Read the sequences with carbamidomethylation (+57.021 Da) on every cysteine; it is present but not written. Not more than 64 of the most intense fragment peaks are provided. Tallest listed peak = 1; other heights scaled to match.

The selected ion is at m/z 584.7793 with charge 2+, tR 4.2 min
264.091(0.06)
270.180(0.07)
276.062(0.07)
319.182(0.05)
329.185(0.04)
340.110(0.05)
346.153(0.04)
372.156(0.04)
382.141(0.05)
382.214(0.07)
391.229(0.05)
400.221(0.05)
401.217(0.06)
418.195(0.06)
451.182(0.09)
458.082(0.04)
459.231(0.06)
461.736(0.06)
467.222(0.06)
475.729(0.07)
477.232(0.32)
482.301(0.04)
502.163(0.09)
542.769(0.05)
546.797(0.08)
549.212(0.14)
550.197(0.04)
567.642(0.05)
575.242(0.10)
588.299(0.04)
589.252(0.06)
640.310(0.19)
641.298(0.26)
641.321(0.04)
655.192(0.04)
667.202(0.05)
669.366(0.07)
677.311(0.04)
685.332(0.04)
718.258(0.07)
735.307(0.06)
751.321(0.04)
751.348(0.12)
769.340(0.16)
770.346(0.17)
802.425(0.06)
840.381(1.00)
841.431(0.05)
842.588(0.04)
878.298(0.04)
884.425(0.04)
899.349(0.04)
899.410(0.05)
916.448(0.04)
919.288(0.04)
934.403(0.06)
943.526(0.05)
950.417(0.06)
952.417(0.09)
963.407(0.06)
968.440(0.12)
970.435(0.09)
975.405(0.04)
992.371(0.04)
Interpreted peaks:
  640.310 y5
  769.340 y6
  840.381 y7
  968.440 y8
  329.185 b3
  400.221 b4
  459.231 y4-H2O
  751.348 y6-H2O
  950.417 y8-H2O
  475.729 y8-H2O^2
  382.214 b4-H2O
  451.182 int AEYS
Possible sequences: {"SLQAEYSSQR": "strong, 90%"}
Theoretical neutral mass: 1167.5520 Da
Bonds covered: 4 of 9
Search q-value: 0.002
From protein: Maestro heat-like repeat family member 4 (Mroh4, G3X8W1)

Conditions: The sample comes from Mus musculus. Proteins were digested with trypsin. Acquisition instrument: timsTOF Pro.